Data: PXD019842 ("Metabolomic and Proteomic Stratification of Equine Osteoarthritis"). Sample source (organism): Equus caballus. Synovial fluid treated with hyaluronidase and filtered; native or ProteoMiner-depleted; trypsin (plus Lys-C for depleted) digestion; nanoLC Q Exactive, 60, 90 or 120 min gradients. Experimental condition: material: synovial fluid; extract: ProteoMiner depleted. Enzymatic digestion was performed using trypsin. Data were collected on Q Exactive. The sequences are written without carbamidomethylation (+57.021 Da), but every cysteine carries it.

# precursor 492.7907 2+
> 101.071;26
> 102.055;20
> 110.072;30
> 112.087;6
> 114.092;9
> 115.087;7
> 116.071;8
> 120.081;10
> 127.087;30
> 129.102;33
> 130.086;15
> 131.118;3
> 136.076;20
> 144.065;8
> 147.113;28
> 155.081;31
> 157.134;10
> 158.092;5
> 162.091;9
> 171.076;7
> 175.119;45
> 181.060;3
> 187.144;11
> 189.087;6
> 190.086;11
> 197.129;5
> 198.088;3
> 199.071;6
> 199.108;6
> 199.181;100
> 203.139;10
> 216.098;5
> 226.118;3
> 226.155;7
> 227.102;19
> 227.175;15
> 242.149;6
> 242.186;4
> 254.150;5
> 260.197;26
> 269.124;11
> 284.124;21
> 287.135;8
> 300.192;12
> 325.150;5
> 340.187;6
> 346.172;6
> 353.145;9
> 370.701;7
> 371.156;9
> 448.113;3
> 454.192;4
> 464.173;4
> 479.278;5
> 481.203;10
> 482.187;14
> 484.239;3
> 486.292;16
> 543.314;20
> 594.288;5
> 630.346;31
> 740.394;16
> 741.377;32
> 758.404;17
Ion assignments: 147.11 = y1, 260.20 = y2, 486.29 = y4, 543.31 = y5, 630.35 = y6, 758.40 = y7, 227.18 = b2, 129.10 = y1-H2O, 130.09 = y1-NH3, 242.19 = y2-H2O, 740.39 = y7-H2O, 741.38 = y7-NH3, 370.70 = y7-H2O^2, 199.18 = a2, 284.12 = internal GPE, 340.19 = internal PEL, 371.16 = internal SGPE, 101.07 = Imm-Q, 102.06 = Imm-E
Candidate: LIQSGPELK - almost certain, 99%
Formula: C44H77N11O14
Monoisotopic mass: 983.5651 Da
Mass error: +1.7 ppm
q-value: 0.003
Organism: Equus caballus
Termini: one end was not made by the enzyme
Stretches of unproven order: P6-E7